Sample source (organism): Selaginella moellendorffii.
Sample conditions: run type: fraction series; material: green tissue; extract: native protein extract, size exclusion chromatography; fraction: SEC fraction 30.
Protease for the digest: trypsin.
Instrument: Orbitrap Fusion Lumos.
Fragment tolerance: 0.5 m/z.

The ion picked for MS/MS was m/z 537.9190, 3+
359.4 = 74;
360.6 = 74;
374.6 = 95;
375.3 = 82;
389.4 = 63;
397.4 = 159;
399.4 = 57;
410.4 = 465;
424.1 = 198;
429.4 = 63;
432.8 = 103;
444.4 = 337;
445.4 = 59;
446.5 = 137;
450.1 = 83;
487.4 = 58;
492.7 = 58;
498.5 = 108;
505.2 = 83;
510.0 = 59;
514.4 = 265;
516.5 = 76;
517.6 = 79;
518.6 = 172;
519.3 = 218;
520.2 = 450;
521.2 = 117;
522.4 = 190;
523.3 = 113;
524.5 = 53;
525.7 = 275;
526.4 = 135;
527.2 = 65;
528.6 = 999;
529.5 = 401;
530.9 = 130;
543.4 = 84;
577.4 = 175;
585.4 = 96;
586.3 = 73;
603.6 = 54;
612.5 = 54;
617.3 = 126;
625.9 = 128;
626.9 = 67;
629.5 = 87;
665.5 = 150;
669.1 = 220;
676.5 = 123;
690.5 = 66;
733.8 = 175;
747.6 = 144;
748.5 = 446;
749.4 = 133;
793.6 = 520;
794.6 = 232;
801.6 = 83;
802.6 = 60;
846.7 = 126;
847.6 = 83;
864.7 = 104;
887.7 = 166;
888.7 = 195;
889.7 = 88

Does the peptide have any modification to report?
No modification to report.

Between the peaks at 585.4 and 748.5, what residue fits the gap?
The spacing of 163.1 matches tyrosine (Y), whose residue mass is 163.1.

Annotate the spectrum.
389.4 (y3), 397.4 (y6++), 410.4 (b7++), 432.8 (y7++), 514.4 (y8++), 585.4 (b5), 612.5 (b10++), 665.5 (y5), 669.1 (b11++), 733.8 (b12++), 748.5 (b6), 749.4 (b6 iso1), 793.6 (y6), 794.6 (y6 iso1), 864.7 (y7)

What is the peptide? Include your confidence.
* HFGENYAQEFIEK (highly likely)

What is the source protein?
Pyridoxal phosphate homeostasis protein (SELMODRAFT_83798, D8R191), residues 60 to 72.

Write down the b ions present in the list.
b5, b6, b7, b10, b11 and b12.

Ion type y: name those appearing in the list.
y3, y5, y6, y7 and y8.